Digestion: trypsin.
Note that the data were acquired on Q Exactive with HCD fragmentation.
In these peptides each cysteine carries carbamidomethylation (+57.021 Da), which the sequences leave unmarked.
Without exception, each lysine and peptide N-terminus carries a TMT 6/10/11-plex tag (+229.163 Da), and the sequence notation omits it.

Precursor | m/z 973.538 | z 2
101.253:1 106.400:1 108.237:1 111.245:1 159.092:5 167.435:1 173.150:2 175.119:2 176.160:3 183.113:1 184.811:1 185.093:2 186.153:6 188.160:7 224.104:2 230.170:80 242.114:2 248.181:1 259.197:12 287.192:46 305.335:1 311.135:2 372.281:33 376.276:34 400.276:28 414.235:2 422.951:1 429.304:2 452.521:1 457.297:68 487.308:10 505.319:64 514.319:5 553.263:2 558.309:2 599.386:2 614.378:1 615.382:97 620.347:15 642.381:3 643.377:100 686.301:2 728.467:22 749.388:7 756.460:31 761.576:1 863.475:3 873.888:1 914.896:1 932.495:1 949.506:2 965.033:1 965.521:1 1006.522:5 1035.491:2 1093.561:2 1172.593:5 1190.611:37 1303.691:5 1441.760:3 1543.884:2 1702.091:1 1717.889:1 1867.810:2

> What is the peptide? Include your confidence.
1. GIGWIPSGSLEDEK | almost certain, 99%

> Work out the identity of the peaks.
159.092 Imm-W, 185.093 int. PS, 224.104 int. PSG-H2O, 230.170 cleaved tag, 242.114 int. PSG, 259.197 a1, 287.192 b1, 372.281 a2, 376.276 y1, 400.276 b2, 429.304 a3, 457.297 b3, 487.308 y2-H2O, 505.319 y2, 615.382 a4, 620.347 y3, 643.377 b4, 728.467 a5, 749.388 y4, 756.460 b5, 949.506 y6, 1006.522 y7, 1093.561 y8, 1172.593 y9-H2O, 1190.611 y9, 1303.691 y10, 1441.760 b12

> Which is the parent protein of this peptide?
Nebulin (Neb, A0A571BF58), residues 2659 to 2672.

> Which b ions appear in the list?
b1, b2, b3, b4, b5 and b12.

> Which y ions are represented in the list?
y1, y2, y3, y4, y6, y7, y8, y9 and y10.

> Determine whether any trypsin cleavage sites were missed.
None were missed.